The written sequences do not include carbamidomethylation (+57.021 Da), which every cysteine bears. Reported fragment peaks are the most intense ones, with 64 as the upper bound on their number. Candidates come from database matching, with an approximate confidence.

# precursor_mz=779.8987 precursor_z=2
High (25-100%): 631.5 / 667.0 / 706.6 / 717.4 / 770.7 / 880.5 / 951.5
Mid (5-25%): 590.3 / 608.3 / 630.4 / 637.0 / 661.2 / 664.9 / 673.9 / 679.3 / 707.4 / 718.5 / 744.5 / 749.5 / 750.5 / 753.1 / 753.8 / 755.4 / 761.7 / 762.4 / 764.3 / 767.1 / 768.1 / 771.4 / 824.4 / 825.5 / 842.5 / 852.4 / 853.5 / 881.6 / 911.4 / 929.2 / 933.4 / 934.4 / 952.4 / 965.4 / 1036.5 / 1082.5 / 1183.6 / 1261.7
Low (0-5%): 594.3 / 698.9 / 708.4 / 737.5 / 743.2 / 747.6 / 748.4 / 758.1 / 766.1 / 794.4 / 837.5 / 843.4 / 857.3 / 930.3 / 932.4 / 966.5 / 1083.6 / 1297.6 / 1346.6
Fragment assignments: 590.3 -> b5-18 | 608.3 -> b5 | 630.4 -> y6 | 661.2 -> b6-18 | 664.9 -> y12-18(2+) | 673.9 -> y12(2+) | 679.3 -> b6 | 717.4 -> y7 | 718.5 -> y7 M+1 | 770.7 -> prec-18(2+) | 824.4 -> b7-18 | 825.5 -> b7-18 M+1 | 842.5 -> b7 | 843.4 -> b7 M+1 | 880.5 -> y8 | 881.6 -> y8 M+1 | 911.4 -> b8-18 | 933.4 -> y9-18 | 951.5 -> y9 | 952.4 -> y9 M+1 | 1082.5 -> y10 | 1083.6 -> y10 M+1 | 1183.6 -> y11 | 1346.6 -> y12
Shortlist:
- LVYTMAYSPDGTLK	0.90
Modified residues: none; Monoisotopic mass: 1557.7749 Da; Mass error: +5.1 ppm; Bonds covered: 7 of 13; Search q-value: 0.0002; Measured neutral mass: 1557.783 Da

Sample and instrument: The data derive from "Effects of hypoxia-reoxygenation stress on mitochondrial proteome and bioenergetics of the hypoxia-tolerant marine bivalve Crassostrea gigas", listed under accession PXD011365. The analysed material came from Magallana gigas. Recorded for this sample: material: gill mitochondria; extract: phosphoprotein-enriched mitochondrial proteins. Digested with trypsin. The fragment scans are low resolution (about ±0.5 m/z).